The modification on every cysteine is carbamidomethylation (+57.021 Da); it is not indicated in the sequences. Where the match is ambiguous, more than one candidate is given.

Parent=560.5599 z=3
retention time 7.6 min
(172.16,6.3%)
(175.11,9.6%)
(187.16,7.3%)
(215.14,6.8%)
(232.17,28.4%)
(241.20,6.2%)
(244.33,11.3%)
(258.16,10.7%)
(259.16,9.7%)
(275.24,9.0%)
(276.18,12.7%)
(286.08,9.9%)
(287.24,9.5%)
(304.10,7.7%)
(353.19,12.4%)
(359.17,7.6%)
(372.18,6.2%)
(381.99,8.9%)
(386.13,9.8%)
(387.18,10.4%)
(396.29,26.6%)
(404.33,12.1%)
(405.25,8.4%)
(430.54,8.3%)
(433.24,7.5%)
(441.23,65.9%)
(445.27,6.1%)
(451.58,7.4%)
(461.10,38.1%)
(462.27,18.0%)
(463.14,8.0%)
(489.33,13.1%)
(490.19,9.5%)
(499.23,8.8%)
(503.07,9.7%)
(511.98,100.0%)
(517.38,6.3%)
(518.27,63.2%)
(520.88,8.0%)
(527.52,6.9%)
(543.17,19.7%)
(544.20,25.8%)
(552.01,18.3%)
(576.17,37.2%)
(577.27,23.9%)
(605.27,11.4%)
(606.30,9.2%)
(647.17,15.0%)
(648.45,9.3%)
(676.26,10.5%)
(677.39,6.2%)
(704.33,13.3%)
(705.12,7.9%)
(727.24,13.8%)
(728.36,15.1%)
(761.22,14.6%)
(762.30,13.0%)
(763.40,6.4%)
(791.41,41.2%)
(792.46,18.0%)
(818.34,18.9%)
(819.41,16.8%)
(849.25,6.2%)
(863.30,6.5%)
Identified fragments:
175.11  y1
232.17  y2
404.33  y4
461.10  y5
576.17  y6
647.17  y7
704.33  y8
761.22  y9
818.34  y10
445.27  y11^2
503.07  y12^2
511.98  y17^3
304.10  b2
605.27  b5
676.26  b6
791.41  b7
396.29  b7^2
517.38  b11^2
215.14  y2-NH3
386.13  y4-H2O
372.18  y9-H2O^2
286.08  b2-H2O
276.18  a2
387.18  y4-NH3 or b7-H2O^2
792.46  b7 M+1
Matches:
  M[+15.9949]RDADADAGGGADGGDGR: almost certain
Calculated monoisotopic mass: 1678.6601 Da
Intensity explained: 48%
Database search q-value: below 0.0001
From protein: EKC/KEOPS complex subunit LAGE3 (LAGE3, Q14657)
Protein's organism: Homo sapiens
Measured neutral mass: 1678.658 Da

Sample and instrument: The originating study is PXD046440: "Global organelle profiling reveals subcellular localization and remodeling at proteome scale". The study's record names Homo sapiens and Human coronavirus OC43. Conditions of this sample: strain: HEK293; material: cells. Proteins were subjected to digestion with trypsin. The instrument was Orbitrap Fusion Lumos, and the fragmentation method was HCD. Fragments were measured at unit resolution, so match them within 0.5 m/z.